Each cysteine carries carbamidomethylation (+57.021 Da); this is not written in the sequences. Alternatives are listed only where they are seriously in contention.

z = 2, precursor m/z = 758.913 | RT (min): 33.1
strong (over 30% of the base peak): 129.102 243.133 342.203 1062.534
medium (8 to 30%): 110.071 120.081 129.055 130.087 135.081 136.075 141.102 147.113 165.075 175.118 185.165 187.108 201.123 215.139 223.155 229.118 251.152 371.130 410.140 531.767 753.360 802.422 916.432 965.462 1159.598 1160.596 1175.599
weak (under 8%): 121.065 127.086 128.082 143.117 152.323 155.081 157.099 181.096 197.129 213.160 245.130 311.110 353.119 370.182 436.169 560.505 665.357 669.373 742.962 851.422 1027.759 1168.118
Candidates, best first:
1) IEVLPYHNLGAYK (confidence 99%)
Mods: none | Chemical formula: C72H109N17O19 | Theoretical neutral mass: 1515.8086 Da | From protein: Pyruvate formate-lyase-activating enzyme (pflA, E6MHQ7) | Location: 200-212 | Species: Pseudoramibacter alactolyticus
Matched peaks: {"b2": 243.13, "y9": 1062.53, "b3": 342.20, "y1-18": 129.10, "y1": 147.11, "imm(Y)": 136.08, "a2": 215.14, "y9^2": 531.77, "imm(H)": 110.07, "int VL-28": 185.17, "int EV-28": 201.12, "y10": 1175.60, "y7": 802.42, "int EV": 229.12, "y1-17": 130.09, "int VL": 213.16, "y6": 665.36}

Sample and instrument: The study covers Anaerostipes caccae and Pseudoramibacter alactolyticus. Conditions of this sample: material: cells; time: mid-exponential phase. Protease used: trypsin. Spectra from Q Exactive, fragmentation method HCD.